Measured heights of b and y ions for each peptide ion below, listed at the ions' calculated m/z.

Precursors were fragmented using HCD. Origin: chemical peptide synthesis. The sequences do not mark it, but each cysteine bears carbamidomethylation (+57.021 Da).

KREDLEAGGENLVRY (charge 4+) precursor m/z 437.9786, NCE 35
182.081	33	y1
219.129	1	y3++
265.140	2	b4++
275.671	3	y4++
321.682	3	b5++
338.182	69	y2
386.203	9	b6++
421.722	10	b7++
437.251	100	y3
450.233	16	b8++
478.743	23	b9++
529.273	17	b4
543.265	27	b10++
550.335	18	y4
600.286	18	b11++
642.357	5	b5
664.378	9	y5
771.400	11	b6
842.437	6	b7
899.458	4	b8
956.480	5	b9
1085.522	5	b10

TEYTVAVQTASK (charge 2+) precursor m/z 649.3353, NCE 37
147.113	6	y1
231.098	100	b2
234.145	15	y2
305.182	14	y3
394.161	10	b3
406.230	32	y4
495.209	3	b4
534.288	26	y5
633.357	24	y6
704.394	47	y7
803.462	22	y8
904.510	18	y9
1067.573	11	y10

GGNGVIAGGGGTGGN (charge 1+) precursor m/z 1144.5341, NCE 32
115.050	6	b2
133.061	14	y1
190.082	14	y2
229.093	22	b3
247.104	20	y3
286.115	57	b4
348.151	48	y4
385.183	33	b5
405.173	35	y5
462.194	42	y6
498.267	19	b6
519.216	59	y7
569.304	22	b7
576.237	97	y8
647.274	100	y9
760.358	33	y10

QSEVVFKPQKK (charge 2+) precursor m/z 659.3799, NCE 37
147.113	21	y1
216.098	19	b2
275.208	23	y2
345.140	19	b3
444.209	5	b4
487.313	5	y8++
500.319	100	y4
595.351	5	y10++
628.414	19	y5
775.482	32	y6
874.551	33	y7
973.619	10	y8
1102.662	8	y9

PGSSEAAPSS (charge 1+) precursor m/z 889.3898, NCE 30
155.081	5	b2
193.082	2	y2
242.114	24	b3
290.135	25	y3
329.146	14	b4
361.172	8	y4
458.188	42	b5
529.225	47	b6
600.262	100	b7
697.315	8	b8
784.347	5	b9

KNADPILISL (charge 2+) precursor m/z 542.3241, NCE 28
132.102	15	y1
219.134	97	y2
320.177	4	b6++
332.218	12	y3
376.719	23	b7++
429.209	10	b4
433.261	10	b8++
445.302	2	y4
476.777	16	b9++
526.262	3	b5
639.346	42	b6
752.430	100	b7
865.514	68	b8
952.546	9	b9

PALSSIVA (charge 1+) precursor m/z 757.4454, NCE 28
169.097	9	b2
189.123	2	y2
282.181	29	b3
369.213	37	b4
456.245	46	b5
476.271	4	y5
569.329	100	b6
589.356	4	y6
668.398	98	b7

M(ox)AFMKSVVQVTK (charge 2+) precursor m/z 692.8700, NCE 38
147.113	48	y1
219.080	77	b2
248.160	85	y2
347.229	27	y3
366.148	100	b3
406.196	1	b7++
444.779	6	y8++
455.730	3	b8++
475.287	22	y4
497.189	10	b4
510.300	3	y9++
519.759	2	b9++
574.356	22	y5
583.834	7	y10++
619.352	6	y11++
625.284	4	b5
673.424	11	y6
712.316	9	b6
760.456	47	y7
811.384	13	b7
888.551	32	y8
910.453	12	b8
1019.592	20	y9
1038.511	6	b9
1166.660	8	y10
1237.697	2	y11

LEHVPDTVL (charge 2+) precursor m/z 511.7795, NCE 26
132.102	51	y1
231.170	12	y2
240.134	10	b4++
346.174	2	b6++
380.193	12	b3
396.698	28	b7++
446.232	12	b8++
479.261	56	b4
544.298	3	y5
691.341	8	b6
792.389	100	b7
891.457	56	b8